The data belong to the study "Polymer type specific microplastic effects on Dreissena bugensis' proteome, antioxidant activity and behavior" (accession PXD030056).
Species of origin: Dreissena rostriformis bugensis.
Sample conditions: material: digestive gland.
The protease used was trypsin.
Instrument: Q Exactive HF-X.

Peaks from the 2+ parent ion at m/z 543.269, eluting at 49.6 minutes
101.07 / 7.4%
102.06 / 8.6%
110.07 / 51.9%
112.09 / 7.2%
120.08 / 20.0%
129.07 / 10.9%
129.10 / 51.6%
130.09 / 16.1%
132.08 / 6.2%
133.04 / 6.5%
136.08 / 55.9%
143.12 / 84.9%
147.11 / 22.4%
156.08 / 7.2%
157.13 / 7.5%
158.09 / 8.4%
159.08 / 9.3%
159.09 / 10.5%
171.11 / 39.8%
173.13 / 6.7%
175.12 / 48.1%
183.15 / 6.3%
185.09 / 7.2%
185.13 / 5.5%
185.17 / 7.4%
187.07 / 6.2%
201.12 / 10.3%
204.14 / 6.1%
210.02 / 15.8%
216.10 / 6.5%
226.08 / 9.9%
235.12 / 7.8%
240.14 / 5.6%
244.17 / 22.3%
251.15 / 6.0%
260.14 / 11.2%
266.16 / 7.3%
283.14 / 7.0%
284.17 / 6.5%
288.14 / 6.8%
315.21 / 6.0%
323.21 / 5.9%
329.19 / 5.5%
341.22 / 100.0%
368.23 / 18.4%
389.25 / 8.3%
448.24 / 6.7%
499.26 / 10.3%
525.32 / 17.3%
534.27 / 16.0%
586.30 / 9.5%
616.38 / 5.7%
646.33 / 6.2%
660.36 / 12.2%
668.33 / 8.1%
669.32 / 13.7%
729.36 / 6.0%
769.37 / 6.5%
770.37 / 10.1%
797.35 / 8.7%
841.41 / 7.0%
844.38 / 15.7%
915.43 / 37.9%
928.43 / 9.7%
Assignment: AVADDC[Carbamidomethyl]LPPK - almost certain
Modifications: carbamidomethylation on C6 | Calculated monoisotopic mass: 1084.5223 Da | Intensity explained: 42% | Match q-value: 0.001 | Precursor neutral mass: 1084.523 Da
Marked peaks:
mz,ion
147.11,y1
244.17,y2
341.22,y3
729.36,y6
844.38,y7
915.43,y8
171.11,b2
129.10,y1-H2O
130.09,y1-NH3
323.21,y3-H2O
143.12,a2
534.27,parent-H2O 2+
133.04,immonium C(cam)